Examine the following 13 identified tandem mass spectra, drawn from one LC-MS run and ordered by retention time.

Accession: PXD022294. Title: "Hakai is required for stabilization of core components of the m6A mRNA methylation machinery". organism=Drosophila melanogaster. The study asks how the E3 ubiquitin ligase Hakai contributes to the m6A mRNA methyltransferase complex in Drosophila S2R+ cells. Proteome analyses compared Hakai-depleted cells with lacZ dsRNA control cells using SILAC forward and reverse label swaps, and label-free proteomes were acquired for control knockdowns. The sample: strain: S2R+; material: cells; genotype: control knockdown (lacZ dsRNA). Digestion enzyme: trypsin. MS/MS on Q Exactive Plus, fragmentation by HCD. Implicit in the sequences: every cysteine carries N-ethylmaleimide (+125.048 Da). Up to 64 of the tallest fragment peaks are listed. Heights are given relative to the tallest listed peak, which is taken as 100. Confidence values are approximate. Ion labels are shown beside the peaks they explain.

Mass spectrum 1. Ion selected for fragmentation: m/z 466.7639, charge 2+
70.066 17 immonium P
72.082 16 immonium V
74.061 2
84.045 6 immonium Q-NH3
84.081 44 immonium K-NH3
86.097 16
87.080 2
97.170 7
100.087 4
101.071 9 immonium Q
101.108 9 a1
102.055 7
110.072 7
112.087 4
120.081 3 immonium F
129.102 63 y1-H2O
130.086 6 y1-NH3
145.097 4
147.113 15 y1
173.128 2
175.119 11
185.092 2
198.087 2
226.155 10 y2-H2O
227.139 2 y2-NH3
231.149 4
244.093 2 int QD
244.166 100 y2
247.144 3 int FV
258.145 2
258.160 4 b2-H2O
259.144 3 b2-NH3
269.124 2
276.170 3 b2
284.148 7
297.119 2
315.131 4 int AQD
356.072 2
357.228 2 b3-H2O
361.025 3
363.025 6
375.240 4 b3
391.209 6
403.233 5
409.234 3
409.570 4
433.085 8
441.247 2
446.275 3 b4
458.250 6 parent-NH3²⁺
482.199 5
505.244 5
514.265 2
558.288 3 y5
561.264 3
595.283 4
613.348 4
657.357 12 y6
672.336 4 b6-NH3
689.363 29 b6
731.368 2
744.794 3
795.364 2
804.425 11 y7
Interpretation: KFVAQDPK - 99%
Chemical formula: C43H69N11O12; Error: +0.6 ppm; Matched intensity: 71%; Cleavages seen: 6 of 7; From protein: GH12359p (Dmel\CG16953, Q9VDK9); Location: 342-349; Measured neutral mass: 931.513 Da
Looks chimeric with: DTHQIAEAQQQK [z=3] - y3 403.233, b4 482.199, b5 595.283, y6 731.368, b7 795.364

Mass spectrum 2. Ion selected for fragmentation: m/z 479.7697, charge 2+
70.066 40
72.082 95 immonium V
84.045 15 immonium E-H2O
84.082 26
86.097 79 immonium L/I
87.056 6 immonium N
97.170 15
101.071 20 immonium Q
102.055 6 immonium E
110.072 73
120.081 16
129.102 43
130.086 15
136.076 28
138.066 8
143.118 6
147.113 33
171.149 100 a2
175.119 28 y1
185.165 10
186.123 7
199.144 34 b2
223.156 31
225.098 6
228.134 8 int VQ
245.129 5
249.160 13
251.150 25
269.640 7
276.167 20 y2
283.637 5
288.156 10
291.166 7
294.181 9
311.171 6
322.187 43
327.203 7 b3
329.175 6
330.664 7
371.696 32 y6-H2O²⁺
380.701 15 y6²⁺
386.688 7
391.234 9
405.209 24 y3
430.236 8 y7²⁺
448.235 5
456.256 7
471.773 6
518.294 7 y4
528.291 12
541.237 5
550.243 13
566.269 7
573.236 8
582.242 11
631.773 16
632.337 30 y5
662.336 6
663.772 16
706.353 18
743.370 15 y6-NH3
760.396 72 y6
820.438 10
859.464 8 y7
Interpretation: VVQNIETR - 99%
Chemical formula: C40H71N13O14; Error: +0.5 ppm; Matched intensity: 49%; Cleavages seen: 7 of 7; From protein: AT01932p (snz, Q8T4E8); Location: 298-305; Measured neutral mass: 957.525 Da

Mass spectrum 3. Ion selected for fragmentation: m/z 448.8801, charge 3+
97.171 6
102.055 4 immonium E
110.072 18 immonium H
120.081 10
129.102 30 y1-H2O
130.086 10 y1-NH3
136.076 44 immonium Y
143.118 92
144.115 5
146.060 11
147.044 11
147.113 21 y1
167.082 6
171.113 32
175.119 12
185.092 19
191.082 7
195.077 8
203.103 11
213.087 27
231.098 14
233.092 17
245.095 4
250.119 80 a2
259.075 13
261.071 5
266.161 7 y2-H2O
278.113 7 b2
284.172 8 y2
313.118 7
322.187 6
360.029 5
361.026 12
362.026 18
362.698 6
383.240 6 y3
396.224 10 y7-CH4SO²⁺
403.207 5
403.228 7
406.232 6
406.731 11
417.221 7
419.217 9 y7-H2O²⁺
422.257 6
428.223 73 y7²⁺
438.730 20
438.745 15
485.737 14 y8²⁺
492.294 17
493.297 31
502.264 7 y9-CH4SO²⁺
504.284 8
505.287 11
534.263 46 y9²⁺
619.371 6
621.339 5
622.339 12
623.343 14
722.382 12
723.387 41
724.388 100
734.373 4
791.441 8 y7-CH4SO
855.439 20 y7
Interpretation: NYPDPM[Oxidation]EVVHK - 99%
Chemical formula: C59H89N15O19S; Error: +0.4 ppm; Matched intensity: 38%; Cleavages seen: 6 of 10; From protein: Isoleucine--tRNA ligase, cytoplasmic (IleRS, Q8MSW0); Location: 617-627; Measured neutral mass: 1343.618 Da

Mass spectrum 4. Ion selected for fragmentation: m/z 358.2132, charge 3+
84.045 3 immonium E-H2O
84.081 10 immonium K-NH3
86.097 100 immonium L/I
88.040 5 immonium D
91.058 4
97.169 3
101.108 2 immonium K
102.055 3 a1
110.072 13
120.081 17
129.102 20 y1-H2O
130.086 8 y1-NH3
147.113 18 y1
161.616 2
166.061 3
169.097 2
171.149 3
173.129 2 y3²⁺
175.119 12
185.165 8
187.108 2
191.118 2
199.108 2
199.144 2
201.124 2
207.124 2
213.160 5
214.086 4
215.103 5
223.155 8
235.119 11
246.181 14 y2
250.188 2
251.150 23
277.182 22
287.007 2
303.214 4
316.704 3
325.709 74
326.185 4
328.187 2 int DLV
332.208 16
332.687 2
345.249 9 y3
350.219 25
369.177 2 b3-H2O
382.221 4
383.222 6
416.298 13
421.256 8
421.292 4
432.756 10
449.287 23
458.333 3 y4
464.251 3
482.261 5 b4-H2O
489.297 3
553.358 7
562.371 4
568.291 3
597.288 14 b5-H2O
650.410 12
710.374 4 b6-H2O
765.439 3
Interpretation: EEKLDLVVK - 99%
Chemical formula: C48H85N11O16; Error: +0.2 ppm; Matched intensity: 37%; Cleavages seen: 4 of 8; Measured neutral mass: 1071.618 Da
Looks chimeric with: HLVVIVDPHIKR [z=4] - y1 175.119, b2 251.150, y2 303.214, b3 350.219, y3 416.298, b4 449.287, y4 553.358, b5 562.371, y5 650.410, y6 765.439

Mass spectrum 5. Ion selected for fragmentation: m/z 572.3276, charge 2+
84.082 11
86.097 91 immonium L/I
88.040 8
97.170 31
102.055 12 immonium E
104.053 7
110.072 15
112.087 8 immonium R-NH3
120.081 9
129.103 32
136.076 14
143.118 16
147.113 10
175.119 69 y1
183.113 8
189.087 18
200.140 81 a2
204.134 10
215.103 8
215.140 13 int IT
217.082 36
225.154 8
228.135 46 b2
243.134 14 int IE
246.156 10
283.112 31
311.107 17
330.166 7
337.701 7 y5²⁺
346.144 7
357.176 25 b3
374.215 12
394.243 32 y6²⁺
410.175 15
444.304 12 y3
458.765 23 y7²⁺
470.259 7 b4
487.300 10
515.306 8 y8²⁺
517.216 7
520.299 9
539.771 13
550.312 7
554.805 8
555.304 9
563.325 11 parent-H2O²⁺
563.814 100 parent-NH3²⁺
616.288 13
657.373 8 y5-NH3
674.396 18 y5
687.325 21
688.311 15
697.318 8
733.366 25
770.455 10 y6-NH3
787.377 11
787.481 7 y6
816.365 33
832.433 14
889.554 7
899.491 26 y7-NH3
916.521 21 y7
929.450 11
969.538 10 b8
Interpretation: NIEITELRR - 99%
Chemical formula: C48H86N16O16; Error: -0.1 ppm; Matched intensity: 54%; Cleavages seen: 6 of 8; From protein: Protein lava lamp (lva, Q8MSS1); Location: 2416-2424; Measured neutral mass: 1142.641 Da
Looks chimeric with: SEIEAVCNR [z=2] - b2 217.082, b3 330.166, y3 517.216, y4 616.288, y5 687.325, y6 816.365, y7 929.450

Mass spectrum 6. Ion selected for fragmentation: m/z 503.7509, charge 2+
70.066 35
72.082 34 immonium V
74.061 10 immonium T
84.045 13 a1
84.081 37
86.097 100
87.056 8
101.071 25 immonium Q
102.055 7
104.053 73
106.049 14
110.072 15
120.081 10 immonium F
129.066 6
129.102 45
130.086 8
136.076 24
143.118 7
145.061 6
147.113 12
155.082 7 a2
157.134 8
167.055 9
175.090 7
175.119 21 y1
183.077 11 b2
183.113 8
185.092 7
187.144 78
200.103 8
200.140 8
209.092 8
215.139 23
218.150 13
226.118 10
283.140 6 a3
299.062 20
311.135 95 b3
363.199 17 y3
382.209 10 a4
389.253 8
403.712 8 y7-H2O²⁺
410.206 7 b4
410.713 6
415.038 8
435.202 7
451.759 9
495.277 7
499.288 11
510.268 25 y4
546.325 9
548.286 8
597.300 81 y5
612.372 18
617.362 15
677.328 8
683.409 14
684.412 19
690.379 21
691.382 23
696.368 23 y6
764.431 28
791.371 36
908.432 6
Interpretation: [Gln->pyro-Glu]-QAQVSFSTR - 99%
Chemical formula: C43H67N13O15; Error: -0.7 ppm; Matched intensity: 32%; Cleavages seen: 6 of 8; From protein: Uncharacterized protein DmX (Rbcn-3A, Q24593); Location: 622-630; Measured neutral mass: 1005.487 Da

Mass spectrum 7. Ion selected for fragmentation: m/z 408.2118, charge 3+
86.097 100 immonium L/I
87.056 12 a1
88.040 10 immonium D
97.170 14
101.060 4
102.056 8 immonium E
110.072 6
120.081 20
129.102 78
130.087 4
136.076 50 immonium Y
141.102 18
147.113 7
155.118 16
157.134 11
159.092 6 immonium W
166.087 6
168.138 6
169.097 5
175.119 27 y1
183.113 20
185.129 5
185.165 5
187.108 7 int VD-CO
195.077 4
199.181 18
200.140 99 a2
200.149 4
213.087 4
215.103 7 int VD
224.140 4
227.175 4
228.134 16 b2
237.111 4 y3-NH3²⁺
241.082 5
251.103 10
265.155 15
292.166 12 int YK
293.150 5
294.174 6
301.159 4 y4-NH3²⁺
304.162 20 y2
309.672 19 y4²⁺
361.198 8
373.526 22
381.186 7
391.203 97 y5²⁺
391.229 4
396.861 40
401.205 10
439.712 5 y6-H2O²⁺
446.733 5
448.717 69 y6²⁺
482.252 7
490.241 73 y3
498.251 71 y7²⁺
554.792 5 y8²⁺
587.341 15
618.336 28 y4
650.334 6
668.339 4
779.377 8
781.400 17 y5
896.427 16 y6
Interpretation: NIVDYKWER - 99%
Chemical formula: C56H83N15O16; Error: -0.5 ppm; Matched intensity: 64%; Cleavages seen: 8 of 8; From protein: Enhancer of mRNA-decapping protein 4 homolog (Ge-1, Q9VKK1); Location: 127-135; Measured neutral mass: 1221.614 Da

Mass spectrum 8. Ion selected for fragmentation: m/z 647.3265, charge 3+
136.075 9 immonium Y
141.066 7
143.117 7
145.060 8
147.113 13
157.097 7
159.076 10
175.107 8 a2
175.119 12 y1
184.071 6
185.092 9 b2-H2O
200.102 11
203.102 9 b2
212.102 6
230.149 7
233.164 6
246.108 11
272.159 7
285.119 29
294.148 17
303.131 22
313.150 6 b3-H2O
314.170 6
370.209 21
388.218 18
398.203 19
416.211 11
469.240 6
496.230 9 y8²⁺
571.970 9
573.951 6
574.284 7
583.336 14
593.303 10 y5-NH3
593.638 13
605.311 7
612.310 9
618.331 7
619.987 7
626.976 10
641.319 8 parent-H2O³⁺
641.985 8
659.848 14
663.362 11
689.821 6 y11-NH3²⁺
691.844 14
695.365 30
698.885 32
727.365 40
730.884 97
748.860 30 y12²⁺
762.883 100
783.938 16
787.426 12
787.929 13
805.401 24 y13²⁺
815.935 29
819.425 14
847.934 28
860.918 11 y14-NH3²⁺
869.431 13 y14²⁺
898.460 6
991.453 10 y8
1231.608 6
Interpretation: TTQLTQYLHEDGYSKR - 90%
Chemical formula: C84H130N24O29; Error: +7.3 ppm; Matched intensity: 18%; Cleavages seen: 5 of 15; From protein: RNA helicase (Prp16, Q9VY54); Location: 564-579; Measured neutral mass: 1938.958 Da

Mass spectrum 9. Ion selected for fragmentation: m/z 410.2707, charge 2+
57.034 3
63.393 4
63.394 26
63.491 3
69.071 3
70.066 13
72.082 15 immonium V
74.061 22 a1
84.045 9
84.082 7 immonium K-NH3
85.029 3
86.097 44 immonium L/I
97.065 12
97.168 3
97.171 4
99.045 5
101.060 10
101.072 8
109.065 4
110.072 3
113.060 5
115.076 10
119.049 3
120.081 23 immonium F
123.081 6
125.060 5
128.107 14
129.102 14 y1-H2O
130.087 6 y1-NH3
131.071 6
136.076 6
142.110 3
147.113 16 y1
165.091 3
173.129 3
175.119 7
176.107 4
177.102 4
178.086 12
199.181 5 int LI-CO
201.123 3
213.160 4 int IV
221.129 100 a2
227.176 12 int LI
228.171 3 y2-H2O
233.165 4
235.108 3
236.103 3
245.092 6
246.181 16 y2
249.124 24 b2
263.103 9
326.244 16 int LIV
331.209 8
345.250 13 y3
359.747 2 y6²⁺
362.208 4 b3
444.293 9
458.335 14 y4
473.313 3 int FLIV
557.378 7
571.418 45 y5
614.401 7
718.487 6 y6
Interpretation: TFLIVVK - 99%
Chemical formula: C41H70N8O9; Error: +0.3 ppm; Matched intensity: 62%; Cleavages seen: 6 of 6; From protein: phosphatidylinositol 3-kinase (Pi3K92E, H1ZY88); Location: 216-222; Measured neutral mass: 818.527 Da

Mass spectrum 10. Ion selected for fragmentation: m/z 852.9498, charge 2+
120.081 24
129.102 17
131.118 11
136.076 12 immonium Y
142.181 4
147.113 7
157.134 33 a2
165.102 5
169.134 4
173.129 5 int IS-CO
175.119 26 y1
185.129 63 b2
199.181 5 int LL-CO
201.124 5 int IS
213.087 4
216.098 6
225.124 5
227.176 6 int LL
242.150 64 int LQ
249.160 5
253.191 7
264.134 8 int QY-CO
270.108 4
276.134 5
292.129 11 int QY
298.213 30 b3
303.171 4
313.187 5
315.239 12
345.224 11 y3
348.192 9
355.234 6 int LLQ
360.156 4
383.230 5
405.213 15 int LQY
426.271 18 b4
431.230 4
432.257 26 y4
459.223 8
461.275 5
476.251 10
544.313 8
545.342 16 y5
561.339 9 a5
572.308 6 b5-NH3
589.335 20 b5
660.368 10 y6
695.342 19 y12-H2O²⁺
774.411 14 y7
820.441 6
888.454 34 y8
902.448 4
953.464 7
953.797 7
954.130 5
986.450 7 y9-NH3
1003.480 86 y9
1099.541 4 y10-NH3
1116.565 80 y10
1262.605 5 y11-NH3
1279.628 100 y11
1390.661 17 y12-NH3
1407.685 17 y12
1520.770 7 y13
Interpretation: ALLQYIDNNDISGLR - 99%
Chemical formula: C74H121N21O25; Error: +0.5 ppm; Matched intensity: 79%; Cleavages seen: 12 of 14; From protein: Ankyrin repeat-rich membrane spanning, isoform P (Arms, Q9W2I0); Location: 172-186; Measured neutral mass: 1703.885 Da

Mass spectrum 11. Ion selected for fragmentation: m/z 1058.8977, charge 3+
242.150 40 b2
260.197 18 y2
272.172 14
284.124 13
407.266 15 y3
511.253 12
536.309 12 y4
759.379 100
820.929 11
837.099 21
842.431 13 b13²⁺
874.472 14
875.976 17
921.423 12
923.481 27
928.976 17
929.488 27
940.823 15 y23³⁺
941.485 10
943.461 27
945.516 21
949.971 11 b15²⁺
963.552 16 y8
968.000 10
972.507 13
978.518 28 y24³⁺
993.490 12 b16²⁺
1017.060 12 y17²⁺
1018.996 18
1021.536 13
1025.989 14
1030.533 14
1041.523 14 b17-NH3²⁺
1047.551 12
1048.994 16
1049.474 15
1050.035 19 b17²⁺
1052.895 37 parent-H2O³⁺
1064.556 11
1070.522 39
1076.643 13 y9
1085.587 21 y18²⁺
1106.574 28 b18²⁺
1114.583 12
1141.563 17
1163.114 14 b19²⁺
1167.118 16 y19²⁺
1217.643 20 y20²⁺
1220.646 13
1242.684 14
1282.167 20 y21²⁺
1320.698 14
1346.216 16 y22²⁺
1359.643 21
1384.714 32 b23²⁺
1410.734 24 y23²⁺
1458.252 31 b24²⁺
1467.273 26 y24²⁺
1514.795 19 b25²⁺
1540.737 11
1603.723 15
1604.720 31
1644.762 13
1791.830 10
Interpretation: LQIEKETYHREQQSQSLLLNSLEFIK - 99%
Chemical formula: C141H228N38O45; Error: -0.3 ppm; Matched intensity: 44%; Cleavages seen: 18 of 25; From protein: Nucleoprotein TPR (Mgtor, A1Z8P9); Location: 796-821; Measured neutral mass: 3173.671 Da

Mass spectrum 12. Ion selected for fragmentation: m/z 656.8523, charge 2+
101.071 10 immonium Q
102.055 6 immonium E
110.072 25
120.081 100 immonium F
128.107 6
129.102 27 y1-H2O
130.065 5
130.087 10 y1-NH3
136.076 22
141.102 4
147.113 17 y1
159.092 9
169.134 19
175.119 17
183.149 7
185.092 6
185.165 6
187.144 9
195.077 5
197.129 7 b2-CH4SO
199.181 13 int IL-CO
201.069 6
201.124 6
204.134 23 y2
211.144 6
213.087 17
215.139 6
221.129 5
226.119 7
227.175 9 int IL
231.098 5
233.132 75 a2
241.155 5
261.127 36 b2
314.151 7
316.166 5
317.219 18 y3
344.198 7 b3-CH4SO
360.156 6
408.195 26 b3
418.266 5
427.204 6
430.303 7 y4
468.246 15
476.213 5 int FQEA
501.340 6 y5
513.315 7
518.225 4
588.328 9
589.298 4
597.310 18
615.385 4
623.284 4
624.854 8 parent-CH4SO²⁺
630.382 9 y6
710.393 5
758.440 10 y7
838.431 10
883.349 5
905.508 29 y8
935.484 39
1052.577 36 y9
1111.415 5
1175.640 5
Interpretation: M[Oxidation]LFFQEAILGK - 99%
Chemical formula: C62H97N13O16S; Error: +0.3 ppm; Matched intensity: 58%; Cleavages seen: 9 of 10; From protein: GATOR complex protein Iml1 (Iml1, Q9W0E3); Location: 1385-1395; Measured neutral mass: 1311.690 Da

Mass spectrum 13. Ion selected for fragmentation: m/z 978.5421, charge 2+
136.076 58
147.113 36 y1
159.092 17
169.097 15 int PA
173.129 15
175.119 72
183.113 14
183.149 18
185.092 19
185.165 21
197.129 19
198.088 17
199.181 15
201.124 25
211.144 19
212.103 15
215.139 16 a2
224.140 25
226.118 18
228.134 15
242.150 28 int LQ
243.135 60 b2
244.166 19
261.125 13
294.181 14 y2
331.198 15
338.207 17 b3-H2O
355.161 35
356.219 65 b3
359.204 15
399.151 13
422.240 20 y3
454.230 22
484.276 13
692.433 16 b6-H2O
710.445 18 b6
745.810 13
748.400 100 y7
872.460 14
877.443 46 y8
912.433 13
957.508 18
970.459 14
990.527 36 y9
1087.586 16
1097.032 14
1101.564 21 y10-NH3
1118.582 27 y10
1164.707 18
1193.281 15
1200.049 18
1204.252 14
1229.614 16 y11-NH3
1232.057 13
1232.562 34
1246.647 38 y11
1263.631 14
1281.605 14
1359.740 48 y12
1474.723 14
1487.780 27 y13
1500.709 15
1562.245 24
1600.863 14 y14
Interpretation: ELLLQLQQLEPASAQFK - 99%
Chemical formula: C89H146N22O27; Error: -1.6 ppm; Matched intensity: 45%; Cleavages seen: 12 of 16; From protein: Uncharacterized protein (Dmel\CG4554, Q9W246); Location: 632-648; Measured neutral mass: 1955.070 Da